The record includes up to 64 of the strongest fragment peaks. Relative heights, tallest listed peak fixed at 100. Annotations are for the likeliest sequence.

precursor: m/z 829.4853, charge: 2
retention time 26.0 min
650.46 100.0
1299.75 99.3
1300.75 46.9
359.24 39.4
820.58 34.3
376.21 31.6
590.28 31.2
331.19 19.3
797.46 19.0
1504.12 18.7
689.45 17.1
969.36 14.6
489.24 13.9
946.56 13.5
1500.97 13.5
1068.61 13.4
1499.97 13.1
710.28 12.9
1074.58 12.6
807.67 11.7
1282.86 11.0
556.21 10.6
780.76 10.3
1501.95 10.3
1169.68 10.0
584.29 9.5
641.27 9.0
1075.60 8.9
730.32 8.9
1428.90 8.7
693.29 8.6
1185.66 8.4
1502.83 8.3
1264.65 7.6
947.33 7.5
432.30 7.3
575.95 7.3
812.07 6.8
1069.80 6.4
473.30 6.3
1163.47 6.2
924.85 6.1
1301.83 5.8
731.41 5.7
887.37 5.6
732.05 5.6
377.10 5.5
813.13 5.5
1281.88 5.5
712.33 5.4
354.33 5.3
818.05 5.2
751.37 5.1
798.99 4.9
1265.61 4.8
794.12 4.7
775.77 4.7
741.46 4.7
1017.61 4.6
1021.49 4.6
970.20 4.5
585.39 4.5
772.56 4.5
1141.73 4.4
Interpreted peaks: 376.21 (y1), 489.24 (y2), 590.28 (y3), 689.45 (y4), 946.56 (y6), 1017.61 (y7), 1074.58 (y8), 1299.75 (y11), 650.46 (y11^2+), 359.24 (b1), 584.29 (b4), 641.27 (b5), 712.33 (b6), 969.36 (b8), 1068.61 (b9), 1169.68 (b10), 1185.66 (y10-NH3), 1281.88 (y11-H2O), 1264.65 (b11-H2O), 331.19 (a1), 556.21 (a4), 1282.86 (b11 or y11-NH3), 820.58 (prec-H2O^2+), 377.10 (y1 iso1), 585.39 (b4 iso1), 970.20 (b8 iso1), 1069.80 (b9 iso1), 1075.60 (y8 iso1), 1300.75 (y11 iso1)
Putative IDs:
#1 (tmt)-EPGAGAQEVTLK(tmt), probability 99%
Modifications: a TMT 6/10/11-plex tag on the N-terminus and a TMT 6/10/11-plex tag on K12
Formula: C67[13C]8H126N16[15N]2O23
Intensity explained: 69%
Protein: Protein FAM171A1 (FAM171A1, Q5VUB5)
Location: 26-37

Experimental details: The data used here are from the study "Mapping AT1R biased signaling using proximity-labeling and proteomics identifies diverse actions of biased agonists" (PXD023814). Organism: Homo sapiens. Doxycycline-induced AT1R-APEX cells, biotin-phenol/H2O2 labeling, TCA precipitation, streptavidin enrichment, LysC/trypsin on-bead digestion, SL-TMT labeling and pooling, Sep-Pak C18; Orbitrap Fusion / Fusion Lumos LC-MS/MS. Recorded for this sample: material: cells (streptavidin-enriched proximity-labeled proteins); genotype: doxycycline-inducible AT1R-APEX overexpression; extract: biotin-streptavidin enrichment; method: TMT multiplexed labeling, Orbitrap. Enzymatic digestion was performed using trypsin. Dissociation method: CID. Fragment tolerance: 0.5 m/z.